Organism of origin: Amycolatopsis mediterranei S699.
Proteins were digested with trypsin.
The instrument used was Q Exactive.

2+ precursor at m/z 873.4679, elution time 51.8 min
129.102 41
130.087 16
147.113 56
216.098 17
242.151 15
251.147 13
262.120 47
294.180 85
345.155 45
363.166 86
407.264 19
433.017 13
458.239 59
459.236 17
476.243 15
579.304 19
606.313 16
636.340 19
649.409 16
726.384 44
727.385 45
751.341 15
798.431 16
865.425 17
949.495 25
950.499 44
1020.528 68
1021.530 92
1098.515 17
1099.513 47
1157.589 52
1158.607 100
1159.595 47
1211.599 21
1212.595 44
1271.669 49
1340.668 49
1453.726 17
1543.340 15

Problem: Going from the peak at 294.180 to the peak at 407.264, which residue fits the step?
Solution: It works out to 113.084, which fits leucine or isoleucine (L/I) (residue mass 113.084).

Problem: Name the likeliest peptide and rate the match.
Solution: FNTLLHAADDLQLFK
Assignment confidence: 99%

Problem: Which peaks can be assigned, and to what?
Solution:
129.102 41 y1-H2O+
130.087 16 y1-NH3+
147.113 56 y1+
216.098 17 int NT
242.151 15 int LQ
251.147 13 int LH
262.120 47 b2+
294.180 85 y2+
345.155 45 b3-H2O+
363.166 86 b3+
407.264 19 y3+
433.017 13 n/a
458.239 59 b4-H2O+
459.236 17 n/a
476.243 15 b4+
579.304 19 y10++
606.313 16 b11++
636.340 19 n/a
649.409 16 n/a
726.384 44 b6+
727.385 45 n/a
751.341 15 n/a
798.431 16 n/a
865.425 17 n/a
949.495 25 y8+
950.499 44 n/a
1020.528 68 y9+
1021.530 92 n/a
1098.515 17 b10+
1099.513 47 n/a
1157.589 52 y10+
1158.607 100 n/a
1159.595 47 n/a
1211.599 21 b11+
1212.595 44 n/a
1271.669 49 n/a
1340.668 49 n/a
1453.726 17 n/a
1543.340 15 n/a

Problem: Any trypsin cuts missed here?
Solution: No, none.

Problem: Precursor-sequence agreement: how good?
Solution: The theoretical m/z is 873.4647, which gives an error of +3.7 ppm.

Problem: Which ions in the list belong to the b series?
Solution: b2, b3, b4, b6, b10 and b11.

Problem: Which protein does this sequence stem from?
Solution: Glutamine synthetase (RAM_06235, A0A9R0NSC7), residues 228 to 242.